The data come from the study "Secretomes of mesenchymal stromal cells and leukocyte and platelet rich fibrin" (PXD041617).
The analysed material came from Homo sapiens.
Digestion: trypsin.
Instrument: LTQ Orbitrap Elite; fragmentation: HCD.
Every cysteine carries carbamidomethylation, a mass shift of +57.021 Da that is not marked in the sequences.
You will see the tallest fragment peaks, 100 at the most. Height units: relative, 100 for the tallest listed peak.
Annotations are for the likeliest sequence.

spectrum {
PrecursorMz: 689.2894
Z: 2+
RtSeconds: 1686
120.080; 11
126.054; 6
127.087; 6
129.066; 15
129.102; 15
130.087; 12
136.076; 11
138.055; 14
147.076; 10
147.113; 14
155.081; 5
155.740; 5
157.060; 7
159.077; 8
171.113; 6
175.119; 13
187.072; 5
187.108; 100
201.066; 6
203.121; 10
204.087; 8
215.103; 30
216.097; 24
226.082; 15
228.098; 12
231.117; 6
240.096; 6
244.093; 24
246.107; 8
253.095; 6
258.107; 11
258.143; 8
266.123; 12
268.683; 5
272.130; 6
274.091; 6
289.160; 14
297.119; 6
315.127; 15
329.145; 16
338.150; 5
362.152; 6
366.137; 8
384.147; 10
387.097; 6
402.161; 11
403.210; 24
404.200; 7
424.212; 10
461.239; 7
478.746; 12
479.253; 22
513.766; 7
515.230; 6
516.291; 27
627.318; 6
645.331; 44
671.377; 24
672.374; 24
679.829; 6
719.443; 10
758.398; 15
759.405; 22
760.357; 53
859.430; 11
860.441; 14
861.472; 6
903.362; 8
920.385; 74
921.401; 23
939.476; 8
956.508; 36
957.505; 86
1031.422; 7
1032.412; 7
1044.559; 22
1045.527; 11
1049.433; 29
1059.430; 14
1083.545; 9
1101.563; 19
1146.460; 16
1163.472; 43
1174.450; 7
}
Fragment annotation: 175.12 [y(1)] | 289.16 [y(2)] | 403.21 [y(3)] | 516.29 [y(4)] | 645.33 [y(5)] | 760.36 [y(6)] | 920.39 [y(7)] | 1049.43 [y(8)] | 1163.47 [y(9)] | 215.10 [b(2)] | 329.15 [b(3)] | 272.13 [y(2)-NH3] | 627.32 [y(5)-H2O] | 903.36 [y(7)-NH3] | 1031.42 [y(8)-H2O] | 1032.41 [y(8)-NH3] | 1146.46 [y(9)-NH3] | 187.11 [a(2)]
Proposed peptide: DVNECDELNNR
Certainty: 99%
Modifications: only the fixed ones; Theoretical neutral mass: 1376.5627 Da; Intensity explained: 39%; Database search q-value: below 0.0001; Taxon: Homo sapiens; Peptide ends: one end was not made by the enzyme